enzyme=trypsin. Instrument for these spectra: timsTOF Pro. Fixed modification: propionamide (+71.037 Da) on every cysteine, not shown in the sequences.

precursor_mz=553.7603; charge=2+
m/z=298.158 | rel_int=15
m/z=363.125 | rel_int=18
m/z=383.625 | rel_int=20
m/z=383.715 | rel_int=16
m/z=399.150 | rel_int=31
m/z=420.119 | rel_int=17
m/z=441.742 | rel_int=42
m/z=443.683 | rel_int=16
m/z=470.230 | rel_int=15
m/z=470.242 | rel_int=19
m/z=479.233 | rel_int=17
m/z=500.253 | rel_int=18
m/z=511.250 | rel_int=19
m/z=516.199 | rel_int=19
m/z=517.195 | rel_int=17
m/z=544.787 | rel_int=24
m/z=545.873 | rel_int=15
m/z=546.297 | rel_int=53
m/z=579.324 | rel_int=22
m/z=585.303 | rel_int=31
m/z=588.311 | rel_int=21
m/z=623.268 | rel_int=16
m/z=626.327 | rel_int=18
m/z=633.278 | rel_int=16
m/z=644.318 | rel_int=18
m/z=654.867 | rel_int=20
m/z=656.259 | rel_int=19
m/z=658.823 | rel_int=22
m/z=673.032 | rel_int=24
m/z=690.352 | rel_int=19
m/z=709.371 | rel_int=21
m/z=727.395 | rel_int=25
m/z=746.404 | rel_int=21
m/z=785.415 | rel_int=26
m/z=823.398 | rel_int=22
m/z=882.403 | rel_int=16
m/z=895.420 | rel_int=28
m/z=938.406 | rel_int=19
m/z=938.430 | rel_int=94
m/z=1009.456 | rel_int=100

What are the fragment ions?
b4 at 399.150 | y4 at 579.324 | b6-H2O at 623.268 | y5-H2O at 690.352 | y6 at 823.398 | y8 at 1009.456

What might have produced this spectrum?
PADDELYQR
Estimated probability: 99%
Runners-up: none